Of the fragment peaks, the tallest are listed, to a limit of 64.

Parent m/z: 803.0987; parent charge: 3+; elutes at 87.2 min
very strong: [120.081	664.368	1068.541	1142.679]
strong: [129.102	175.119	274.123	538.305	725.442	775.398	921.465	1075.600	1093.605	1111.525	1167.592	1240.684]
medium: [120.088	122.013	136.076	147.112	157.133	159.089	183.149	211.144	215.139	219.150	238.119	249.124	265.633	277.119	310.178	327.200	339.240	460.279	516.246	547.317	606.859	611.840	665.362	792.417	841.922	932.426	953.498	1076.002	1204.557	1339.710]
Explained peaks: 1068.541: y9, 664.368: y6, 120.081: imm F, 538.305: b10-H2O(2+), 921.465: y8, 274.123: b2, 1093.605: b10, 775.398: y7-NH3, 725.442: b6, 1240.684: b11, 129.102: y1-H2O, 1167.592: y10, 1075.600: b10-H2O, 136.076: imm Y, 460.279: b8(2+), 310.178: y2, 611.840: b11-H2O(2+), 277.119: internal FE, 792.417: y7, 339.240: internal IKP, 516.246: internal PPSSF, 183.149: internal PL-CO, 547.317: b10(2+), 841.922: y15(2+), 249.124: internal FE-CO, 147.112: y1, 211.144: internal PL
Possible identities: {"IC(+57.02)IKPLPPSSFVFEQPSAVYK": "99%"}
Mass error: +3.5 ppm
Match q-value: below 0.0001
Protein's organism: Toxoplasma gondii
Order not fixed by the main ion series: I1-C2, I3-L6, P16-V19

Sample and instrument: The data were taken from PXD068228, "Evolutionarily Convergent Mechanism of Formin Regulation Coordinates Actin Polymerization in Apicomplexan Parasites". Sample: Toxoplasma gondii ME49. Experimental condition: strain: ME49; extract: in-gel tryptic digest. Proteins were proteolysed with trypsin. Instrument | Orbitrap Eclipse.